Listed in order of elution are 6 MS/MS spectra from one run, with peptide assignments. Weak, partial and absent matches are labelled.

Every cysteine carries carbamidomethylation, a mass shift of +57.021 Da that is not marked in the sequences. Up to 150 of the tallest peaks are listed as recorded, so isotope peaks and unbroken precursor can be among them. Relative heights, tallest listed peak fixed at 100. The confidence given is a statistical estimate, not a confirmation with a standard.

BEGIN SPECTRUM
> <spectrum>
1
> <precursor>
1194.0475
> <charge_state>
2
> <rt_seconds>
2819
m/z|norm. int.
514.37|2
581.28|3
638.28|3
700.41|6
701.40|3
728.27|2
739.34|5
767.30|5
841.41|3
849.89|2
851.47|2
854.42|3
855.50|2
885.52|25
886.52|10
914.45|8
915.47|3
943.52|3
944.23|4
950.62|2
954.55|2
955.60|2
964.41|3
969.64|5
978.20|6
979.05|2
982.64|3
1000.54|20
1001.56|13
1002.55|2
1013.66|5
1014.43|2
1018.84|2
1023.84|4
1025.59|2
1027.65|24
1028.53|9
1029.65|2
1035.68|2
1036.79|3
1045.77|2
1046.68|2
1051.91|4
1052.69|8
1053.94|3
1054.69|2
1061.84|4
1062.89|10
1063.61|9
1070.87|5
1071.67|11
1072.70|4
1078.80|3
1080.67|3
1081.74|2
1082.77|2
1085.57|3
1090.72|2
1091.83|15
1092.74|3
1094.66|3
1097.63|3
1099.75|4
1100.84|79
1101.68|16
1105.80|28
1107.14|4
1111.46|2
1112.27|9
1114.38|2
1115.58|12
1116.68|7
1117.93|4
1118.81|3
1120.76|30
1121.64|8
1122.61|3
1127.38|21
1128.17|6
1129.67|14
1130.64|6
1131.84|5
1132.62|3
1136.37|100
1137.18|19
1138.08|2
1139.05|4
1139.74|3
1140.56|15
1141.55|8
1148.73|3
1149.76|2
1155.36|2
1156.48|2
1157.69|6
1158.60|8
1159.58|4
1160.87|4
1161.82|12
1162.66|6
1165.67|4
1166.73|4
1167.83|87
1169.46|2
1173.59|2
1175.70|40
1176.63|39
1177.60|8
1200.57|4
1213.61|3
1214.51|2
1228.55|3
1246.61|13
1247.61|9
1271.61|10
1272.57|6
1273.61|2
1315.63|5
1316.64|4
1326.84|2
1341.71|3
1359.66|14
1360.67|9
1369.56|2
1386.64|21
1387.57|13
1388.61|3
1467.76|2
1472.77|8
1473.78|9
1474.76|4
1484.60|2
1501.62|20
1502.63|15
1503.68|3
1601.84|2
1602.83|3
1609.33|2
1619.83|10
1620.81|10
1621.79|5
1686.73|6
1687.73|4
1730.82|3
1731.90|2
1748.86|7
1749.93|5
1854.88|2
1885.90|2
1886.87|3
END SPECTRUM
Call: DAPGCHEFLLMDDGKWMHVK at M+1 (near certain, 99%)
Interpreted peaks: y4 514.37, b6 638.28, y5 700.41, y5 isotope 701.40, a7 739.34, b7 767.30, y7 885.52, y7 isotope 886.52, b8 914.45, b8 isotope 915.47, y8 1000.54, y8 isotope 1001.56, b9 1027.65, b9 isotope 1028.53, y9-H2O 1097.63, y18 2+ 1100.84, y9 1115.58, y9 isotope 1116.68, b19 2+ 1120.76, y19 2+ 1136.37, b10 1140.56, b10 isotope 1141.55, y10 1246.61, y10 isotope 1247.61, b11 1271.61, b11 isotope 1272.57, y11-H2O 1341.71, y11 1359.66, y11 isotope 1360.67, b12 1386.64, b12 isotope 1387.57, y12 1472.77, b13 1501.62, b13 isotope 1502.63, y13-H2O 1601.84, y13-NH3 1602.83, y13 1619.83, y13 isotope 1620.81, b15 1686.73, b15 isotope 1687.73, y14 1748.86, y14 isotope 1749.93, b16-H2O 1854.88, y15 1885.90, y15 isotope 1886.87

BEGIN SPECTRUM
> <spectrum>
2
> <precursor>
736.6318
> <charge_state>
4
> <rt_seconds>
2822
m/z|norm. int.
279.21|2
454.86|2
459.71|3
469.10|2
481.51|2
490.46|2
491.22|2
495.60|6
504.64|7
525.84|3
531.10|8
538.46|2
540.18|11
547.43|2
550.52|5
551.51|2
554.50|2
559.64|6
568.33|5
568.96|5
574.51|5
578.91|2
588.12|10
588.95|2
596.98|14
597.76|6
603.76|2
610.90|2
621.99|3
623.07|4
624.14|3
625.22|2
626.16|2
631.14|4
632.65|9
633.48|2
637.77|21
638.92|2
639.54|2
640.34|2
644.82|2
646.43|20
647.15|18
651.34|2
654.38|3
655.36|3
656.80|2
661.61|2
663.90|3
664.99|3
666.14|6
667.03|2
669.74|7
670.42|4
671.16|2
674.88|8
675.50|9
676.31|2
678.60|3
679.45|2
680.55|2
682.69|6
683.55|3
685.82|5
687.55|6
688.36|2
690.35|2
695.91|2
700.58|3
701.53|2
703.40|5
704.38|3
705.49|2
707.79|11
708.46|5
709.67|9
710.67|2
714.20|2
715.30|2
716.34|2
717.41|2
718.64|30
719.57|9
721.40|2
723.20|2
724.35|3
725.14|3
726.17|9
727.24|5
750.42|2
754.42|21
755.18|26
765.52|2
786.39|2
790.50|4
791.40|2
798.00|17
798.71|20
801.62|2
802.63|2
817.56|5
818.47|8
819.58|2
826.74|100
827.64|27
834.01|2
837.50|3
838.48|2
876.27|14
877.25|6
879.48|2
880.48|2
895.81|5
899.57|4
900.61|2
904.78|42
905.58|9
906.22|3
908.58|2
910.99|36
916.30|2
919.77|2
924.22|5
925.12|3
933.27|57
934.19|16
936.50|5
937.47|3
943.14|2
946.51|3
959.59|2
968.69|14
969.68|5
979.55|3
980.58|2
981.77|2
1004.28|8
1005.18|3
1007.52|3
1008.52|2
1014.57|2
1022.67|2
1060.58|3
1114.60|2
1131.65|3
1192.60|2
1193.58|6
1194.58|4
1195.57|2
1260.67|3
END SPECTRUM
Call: SVPHSTDIVAAGGVGSGSSTYIPDLEGLKK at M+1 (near certain, 99%)
Interpreted peaks: b11 2+ 540.18, b13 2+ 596.98, b14 2+ or y20 3+ 646.43, y6 687.55, y6 isotope 688.36, b16-H2O 2+ 709.67, b16 2+ 718.64, b7 724.35, y13 2+ 726.17, y14 2+ 754.42, y15 2+ 798.00, y16 2+ 826.74, b8 837.50, b8 isotope 838.48, y17 2+ 876.27, y8 899.57, y8 isotope 900.61, y18 2+ 904.78, y19 2+ 933.27, b9 936.50, b9 isotope 937.47, y20 2+ 968.69, b10 1007.52, b10 isotope 1008.52

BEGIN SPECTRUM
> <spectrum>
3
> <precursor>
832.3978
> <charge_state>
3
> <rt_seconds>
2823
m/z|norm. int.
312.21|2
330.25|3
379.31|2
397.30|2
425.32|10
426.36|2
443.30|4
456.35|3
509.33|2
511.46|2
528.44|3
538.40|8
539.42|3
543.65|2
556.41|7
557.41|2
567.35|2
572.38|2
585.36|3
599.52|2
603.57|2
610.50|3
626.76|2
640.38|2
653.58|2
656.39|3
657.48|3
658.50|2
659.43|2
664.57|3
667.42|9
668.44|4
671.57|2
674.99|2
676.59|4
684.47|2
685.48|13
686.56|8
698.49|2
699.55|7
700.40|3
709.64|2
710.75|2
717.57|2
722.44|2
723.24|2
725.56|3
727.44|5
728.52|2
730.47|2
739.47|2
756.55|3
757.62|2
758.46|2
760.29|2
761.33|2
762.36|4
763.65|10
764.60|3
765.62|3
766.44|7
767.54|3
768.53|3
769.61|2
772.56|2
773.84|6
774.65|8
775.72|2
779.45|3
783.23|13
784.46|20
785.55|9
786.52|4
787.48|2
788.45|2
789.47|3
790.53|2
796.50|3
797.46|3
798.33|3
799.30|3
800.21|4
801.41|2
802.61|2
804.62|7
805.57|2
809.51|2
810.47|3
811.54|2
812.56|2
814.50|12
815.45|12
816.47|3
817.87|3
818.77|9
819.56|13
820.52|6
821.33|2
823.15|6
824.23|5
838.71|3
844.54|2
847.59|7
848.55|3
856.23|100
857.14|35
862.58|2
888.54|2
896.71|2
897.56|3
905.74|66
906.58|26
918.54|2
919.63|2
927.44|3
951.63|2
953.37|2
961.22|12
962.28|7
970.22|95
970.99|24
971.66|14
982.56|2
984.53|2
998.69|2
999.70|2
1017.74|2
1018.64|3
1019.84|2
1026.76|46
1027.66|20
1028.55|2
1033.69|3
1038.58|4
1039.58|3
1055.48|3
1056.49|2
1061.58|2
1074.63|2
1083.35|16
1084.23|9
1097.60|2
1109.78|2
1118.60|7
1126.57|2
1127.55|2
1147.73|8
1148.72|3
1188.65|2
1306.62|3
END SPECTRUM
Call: EAELLEVGQQAEAAQAEAAEGHSR at M+1 (very likely, 95%)
Interpreted peaks: b3 330.25, b4-H2O 425.32, b4-H2O isotope 426.36, b4 443.30, y4 456.35, b5 556.41, b5 isotope 557.41, y5 585.36, y6 656.39, b6-H2O 667.42, b6-H2O isotope 668.44, b6 685.48, b6 isotope 686.56, y7 727.44, y7 isotope 728.52, y15 2+ 763.65, b7 or b15 2+ 784.46, y17 2+ or y8 856.23, y18 2+ 905.74, y9 927.44, y19-H2O 2+ 961.22, y19 2+ 970.22, y20 2+ 1026.76, y10 1055.48, y10 isotope 1056.49, y21 2+ 1083.35, b10 1097.60, y11 1126.57, y11 isotope 1127.55, y22 2+ 1147.73

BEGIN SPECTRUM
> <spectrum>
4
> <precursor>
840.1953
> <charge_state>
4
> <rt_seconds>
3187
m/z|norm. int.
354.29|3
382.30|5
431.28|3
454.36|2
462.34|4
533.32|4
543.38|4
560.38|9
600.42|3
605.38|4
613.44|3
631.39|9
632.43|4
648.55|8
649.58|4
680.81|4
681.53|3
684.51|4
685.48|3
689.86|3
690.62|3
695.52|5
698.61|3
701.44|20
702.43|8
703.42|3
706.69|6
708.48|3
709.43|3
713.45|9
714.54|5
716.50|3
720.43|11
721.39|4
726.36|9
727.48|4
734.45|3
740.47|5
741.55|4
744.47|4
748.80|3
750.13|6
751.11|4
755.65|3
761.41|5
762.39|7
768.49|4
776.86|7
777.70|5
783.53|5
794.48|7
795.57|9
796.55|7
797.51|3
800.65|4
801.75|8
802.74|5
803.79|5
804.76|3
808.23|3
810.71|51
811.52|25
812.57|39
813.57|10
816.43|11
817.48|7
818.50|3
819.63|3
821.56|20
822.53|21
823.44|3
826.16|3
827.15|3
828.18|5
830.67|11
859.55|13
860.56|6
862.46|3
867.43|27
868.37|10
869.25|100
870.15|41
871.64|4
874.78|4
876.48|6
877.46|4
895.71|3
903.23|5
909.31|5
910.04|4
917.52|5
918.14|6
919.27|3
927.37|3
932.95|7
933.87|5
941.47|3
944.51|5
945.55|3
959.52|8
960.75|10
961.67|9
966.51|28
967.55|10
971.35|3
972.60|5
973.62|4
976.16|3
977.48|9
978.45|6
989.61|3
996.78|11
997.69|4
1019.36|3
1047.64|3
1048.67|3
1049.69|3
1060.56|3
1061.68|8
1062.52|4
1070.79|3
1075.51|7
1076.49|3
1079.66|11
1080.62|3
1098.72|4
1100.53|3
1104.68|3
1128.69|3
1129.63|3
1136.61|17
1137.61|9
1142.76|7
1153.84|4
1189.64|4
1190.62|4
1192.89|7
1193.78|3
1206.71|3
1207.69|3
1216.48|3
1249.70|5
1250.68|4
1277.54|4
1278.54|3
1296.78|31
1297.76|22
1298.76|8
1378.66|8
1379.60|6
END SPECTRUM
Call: KLTGDPHLSFVEEVALPPPEVQIDLAEQQR at M+2 (very likely, 85%)
Interpreted peaks: y3 431.28, y4 560.38, y5 631.39, y5 isotope 632.43, y12 2+ 713.45, y6-H2O 726.36, y6-H2O isotope 727.48, y6 744.47, b22 3+ 795.57, y14 2+ 810.71, b15 2+ 812.57, y7 859.55, y7 isotope 860.56, b8 862.46, y15 2+ 867.43, b16 2+ 869.25, b18 2+ 966.51, y8 972.60, y8 isotope 973.62, y9 1100.53, a12 1296.78

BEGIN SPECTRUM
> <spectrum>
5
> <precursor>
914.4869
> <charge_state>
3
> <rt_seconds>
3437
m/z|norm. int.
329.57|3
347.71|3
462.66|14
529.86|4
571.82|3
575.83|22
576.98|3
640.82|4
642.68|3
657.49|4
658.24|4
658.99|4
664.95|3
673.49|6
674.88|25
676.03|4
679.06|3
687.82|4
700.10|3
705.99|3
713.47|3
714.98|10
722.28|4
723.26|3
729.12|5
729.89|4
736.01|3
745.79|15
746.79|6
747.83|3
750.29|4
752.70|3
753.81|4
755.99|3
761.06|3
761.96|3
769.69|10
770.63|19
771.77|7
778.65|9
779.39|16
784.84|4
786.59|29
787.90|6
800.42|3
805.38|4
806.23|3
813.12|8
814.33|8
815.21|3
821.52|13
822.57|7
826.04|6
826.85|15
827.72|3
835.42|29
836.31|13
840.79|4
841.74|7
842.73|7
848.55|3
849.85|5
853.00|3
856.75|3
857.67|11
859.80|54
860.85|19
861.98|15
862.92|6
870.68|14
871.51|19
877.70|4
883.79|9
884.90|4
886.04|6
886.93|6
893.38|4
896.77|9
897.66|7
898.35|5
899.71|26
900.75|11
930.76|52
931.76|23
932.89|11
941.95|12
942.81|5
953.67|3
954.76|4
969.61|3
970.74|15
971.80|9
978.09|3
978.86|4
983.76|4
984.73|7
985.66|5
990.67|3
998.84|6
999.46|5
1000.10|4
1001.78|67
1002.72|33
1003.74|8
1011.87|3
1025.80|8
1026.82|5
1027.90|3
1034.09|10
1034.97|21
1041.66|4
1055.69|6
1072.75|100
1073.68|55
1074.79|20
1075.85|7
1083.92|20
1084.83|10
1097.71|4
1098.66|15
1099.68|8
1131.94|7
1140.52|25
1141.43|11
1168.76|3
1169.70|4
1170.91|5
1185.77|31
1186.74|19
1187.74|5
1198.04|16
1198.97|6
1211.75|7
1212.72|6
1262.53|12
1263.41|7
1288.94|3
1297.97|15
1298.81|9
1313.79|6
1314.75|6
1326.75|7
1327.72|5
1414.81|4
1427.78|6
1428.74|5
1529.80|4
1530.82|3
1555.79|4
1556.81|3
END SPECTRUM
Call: LKESNDVIAQLDTQIAAANAVLDEAK at M+1 (likely, 70%); alternatively LKESNDVIAQ(+0.98)LDTQIAAANAVLDEAK (long shot, 15%); alternatively LKESN(+0.98)DVIAQLDTQIAAANAVLDEAK (long shot, 10%)
Interpreted peaks (top candidate): b14-H2O 2+ or b7-NH3 769.69, b14 2+ 778.65, b7 786.59, b15 2+ 835.42, y8 859.80, y8 isotope 860.85, b16 2+ 870.68, b8 899.71, b8 isotope 900.75, y9 930.76, y9 isotope 931.76, b18 2+ 941.95, b9-NH3 953.67, b9 970.74, b9 isotope 971.80, y10-H2O 983.76, y10-NH3 984.73, y10 1001.78, y10 isotope 1002.72, b20 2+ 1034.09, y11 1072.75, y11 isotope 1073.68, b21 2+ 1083.92, b10 1098.66, b10 isotope 1099.68, b22 2+ 1140.52, y12 or y23 2+ 1185.77, b23 2+ 1198.04, b24 2+ 1262.53, b25 2+ 1297.97

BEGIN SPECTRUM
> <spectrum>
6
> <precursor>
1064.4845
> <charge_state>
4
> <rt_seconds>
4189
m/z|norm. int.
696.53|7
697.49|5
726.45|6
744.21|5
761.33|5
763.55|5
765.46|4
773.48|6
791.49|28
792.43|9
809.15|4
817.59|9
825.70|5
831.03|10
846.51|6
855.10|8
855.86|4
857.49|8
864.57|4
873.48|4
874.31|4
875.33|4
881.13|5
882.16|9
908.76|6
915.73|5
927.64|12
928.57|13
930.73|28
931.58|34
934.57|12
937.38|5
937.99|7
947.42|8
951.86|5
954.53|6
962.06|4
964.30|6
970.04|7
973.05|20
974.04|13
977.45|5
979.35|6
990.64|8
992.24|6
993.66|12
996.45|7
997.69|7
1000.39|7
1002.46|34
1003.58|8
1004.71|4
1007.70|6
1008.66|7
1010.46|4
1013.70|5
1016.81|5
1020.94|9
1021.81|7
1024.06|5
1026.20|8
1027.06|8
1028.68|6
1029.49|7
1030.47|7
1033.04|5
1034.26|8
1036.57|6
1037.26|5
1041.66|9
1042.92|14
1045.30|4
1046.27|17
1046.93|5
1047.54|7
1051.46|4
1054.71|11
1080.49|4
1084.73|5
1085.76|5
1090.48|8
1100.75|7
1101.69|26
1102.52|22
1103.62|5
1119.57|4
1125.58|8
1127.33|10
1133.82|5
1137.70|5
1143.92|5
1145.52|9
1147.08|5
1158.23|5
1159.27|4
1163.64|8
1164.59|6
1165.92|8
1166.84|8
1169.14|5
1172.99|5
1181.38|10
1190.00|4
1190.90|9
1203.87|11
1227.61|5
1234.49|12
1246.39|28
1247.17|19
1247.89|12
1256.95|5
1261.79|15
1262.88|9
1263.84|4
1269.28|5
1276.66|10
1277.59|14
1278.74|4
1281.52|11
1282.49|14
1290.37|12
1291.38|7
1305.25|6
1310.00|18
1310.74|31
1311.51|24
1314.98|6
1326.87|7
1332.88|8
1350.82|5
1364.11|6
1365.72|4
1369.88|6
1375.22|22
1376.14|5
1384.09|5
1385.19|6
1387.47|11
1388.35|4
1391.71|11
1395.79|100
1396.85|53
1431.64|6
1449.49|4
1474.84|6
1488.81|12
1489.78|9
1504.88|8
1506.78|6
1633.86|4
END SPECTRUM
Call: NLLEIAHENEIDLEGACEGSLACSTCHLIFEDEATYK at M+3 (likely, 70%); alternatively N(+0.98)LLEIAHENEIDLEGACEGSLACSTCHLIFEDEATYK at M+2 (long shot, 15%); alternatively NLLEIAHEN(+0.98)EIDLEGACEGSLACSTCHLIFEDEATYK at M+2 (long shot, 15%)
Interpreted peaks (top candidate): b7 791.49, b7 isotope 792.43, b14 2+ 817.59, y14 2+ 857.49, y16 2+ 973.05, y8 1002.46, y8 isotope 1003.58, b18 2+ 1026.20, b19 2+ 1054.71, y19 2+ 1101.69, b10-H2O or b21-H2O 2+ 1145.52, b10 1163.64, b10 isotope 1164.59, y21 2+ 1246.39, b11 1276.66, y22 2+ or b34 3+ 1281.52, y23 2+ 1310.00, b12 1391.71, y26 2+ 1488.81, b14 1633.86

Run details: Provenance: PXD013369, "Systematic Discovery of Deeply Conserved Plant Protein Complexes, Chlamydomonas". Species of origin: Chlamydomonas reinhardtii. Sample details: run type: fraction series; material: whole cells; fraction: 50. The digest was prepared with trypsin. Fragmentation: CID. MS2 resolution: low (0.5 m/z tolerance).